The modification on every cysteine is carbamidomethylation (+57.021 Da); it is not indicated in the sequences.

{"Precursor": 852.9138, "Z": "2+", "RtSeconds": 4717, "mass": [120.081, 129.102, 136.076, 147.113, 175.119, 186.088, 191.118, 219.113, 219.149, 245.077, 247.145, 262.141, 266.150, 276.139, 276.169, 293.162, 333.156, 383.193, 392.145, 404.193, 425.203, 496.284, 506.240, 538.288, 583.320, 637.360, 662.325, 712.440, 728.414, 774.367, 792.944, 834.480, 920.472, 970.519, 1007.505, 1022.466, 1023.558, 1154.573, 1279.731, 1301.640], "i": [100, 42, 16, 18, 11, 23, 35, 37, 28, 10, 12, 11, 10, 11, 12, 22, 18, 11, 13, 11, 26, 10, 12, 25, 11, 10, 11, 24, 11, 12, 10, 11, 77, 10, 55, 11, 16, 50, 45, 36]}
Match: AFGQFFSPGEVIYN(+0.98)K
Confidence: 99%
Precursor mass error: -3.8 ppm
Bond coverage: 10 of 14
Taxon: Homo sapiens
Precursor neutral mass: 1703.813 Da
Order not shown by the fragments: A1-F2, G3-Q4, P8-E10
Marked peaks: 120.081 immonium F | 920.472 y8 | 1007.505 y9 | 1154.573 y10 | 129.102 y1-H2O | 219.113 b2 | 1301.640 y11 | 191.118 a2 | 425.203 y3 | 538.288 y4 | 186.088 int GQ | 333.156 int FGQ | 147.113 y1 | 136.076 immonium Y | 383.193 int PGEV | 262.141 y2 | 404.193 b4 | 637.360 y5

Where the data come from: The sample was taken from Homo sapiens. Sample details: material: lung tissue; clinical group: lung adenocarcinoma tumor; method: nanoLC-MS/MS, Q Exactive Plus, data-dependent, label-free. The digest was prepared with trypsin. These are HCD spectra.